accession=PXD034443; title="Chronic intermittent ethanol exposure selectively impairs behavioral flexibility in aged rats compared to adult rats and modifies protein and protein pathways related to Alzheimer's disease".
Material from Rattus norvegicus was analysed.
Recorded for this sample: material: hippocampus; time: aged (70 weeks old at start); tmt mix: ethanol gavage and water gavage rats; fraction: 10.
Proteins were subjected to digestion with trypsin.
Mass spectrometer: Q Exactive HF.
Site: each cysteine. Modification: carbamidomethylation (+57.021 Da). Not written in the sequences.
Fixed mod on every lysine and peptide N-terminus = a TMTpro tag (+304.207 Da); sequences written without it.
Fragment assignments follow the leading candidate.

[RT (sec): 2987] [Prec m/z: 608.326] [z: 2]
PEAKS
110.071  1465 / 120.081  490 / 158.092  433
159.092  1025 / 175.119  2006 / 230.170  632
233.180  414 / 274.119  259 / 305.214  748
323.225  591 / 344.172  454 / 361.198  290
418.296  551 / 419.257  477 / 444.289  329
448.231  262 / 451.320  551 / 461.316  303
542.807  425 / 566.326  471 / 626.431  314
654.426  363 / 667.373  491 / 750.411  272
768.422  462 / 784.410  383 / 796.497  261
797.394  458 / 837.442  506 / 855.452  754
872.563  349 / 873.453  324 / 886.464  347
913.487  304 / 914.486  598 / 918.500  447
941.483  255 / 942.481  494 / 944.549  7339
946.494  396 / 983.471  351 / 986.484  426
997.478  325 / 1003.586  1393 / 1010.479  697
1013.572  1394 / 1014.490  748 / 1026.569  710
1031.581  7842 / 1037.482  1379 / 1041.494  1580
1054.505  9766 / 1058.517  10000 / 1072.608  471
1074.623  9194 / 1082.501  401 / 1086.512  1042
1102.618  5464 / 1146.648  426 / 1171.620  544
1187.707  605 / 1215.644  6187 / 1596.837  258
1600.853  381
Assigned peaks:
* 175.119 = y1
* 361.198 = y2
* 448.231 = y3
* 797.394 = y6
* 419.257 = b1
* 566.326 = b2
* 667.373 = b3
* 768.422 = b4
* 855.452 = b5
* 158.092 = y1-NH3
* 344.172 = y2-NH3
* 750.411 = b4-H2O
* 837.442 = b5-H2O
* 1215.644 = precursor
* 120.081 = F immonium
* 159.092 = W immonium
* 305.214 = cleaved tag
Ranked matches:
  NFTTSWR (confidence 85%)
Formula: C49[13C]7H83N13[15N]2O15
Intensity explained: 18%
Cleavages seen: 6 of 6
Measured neutral mass: 1214.637 Da
Peptide ends: one end was not made by the enzyme
Order not shown by the fragments: none